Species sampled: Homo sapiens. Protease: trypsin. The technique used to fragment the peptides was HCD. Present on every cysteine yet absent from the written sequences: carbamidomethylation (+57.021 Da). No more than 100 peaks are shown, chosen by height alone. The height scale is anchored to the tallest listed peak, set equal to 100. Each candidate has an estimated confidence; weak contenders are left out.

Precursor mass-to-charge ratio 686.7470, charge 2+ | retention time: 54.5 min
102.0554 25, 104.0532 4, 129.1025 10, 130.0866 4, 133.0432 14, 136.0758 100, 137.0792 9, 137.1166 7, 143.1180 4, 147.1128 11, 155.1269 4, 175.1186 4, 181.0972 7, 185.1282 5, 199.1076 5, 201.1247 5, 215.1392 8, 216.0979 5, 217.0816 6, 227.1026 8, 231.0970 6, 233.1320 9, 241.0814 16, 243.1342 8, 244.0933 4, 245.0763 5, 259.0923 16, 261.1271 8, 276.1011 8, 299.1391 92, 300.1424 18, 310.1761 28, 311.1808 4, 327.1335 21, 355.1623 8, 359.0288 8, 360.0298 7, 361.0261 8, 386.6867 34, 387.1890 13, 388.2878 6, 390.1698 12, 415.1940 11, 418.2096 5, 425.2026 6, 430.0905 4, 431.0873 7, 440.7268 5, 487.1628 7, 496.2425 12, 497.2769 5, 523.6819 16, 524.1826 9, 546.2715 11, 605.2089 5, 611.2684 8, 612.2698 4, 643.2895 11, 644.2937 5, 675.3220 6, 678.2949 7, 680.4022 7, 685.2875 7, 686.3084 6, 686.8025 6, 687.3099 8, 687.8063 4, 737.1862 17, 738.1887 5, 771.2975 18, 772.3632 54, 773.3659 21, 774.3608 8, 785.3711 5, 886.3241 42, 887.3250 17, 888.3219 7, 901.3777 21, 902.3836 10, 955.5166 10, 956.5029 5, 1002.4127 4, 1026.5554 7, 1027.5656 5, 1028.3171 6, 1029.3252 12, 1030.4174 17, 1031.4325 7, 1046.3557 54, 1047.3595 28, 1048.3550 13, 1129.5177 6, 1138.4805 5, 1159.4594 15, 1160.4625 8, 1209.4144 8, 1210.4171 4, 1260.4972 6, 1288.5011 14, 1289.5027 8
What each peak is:
mz,ion
147.1128,y1
310.1761,y2
425.2026,y3
496.2425,y4
611.2684,y5
771.2975,y6
886.3241,y7
1046.3557,y8
523.6819,y8²⁺
1209.4144,y9
605.2089,y9²⁺
327.1335,b2
487.1628,b3
129.1025,y1-H2O
130.0866,y1-NH3
1029.3252,y8-NH3
299.1391,a2
133.0432,C(cam) immonium
136.0758,Y immonium
137.0792,Y immonium+i
300.1424,a2+i
311.1808,y2+i
524.1826,y8²⁺+i
612.2698,y5+i
887.3250,y7+i
888.3219,y7+2i
1047.3595,y8+i
1048.3550,y8+2i
1210.4171,y9+i
Leading candidate: YYCN(deam)CDADYK (firm)
Modifications: deamidation on N4 | From protein: Contactin-associated protein-like 2 (CNTNAP2, Q9UHC6) | Order not shown by the fragments: none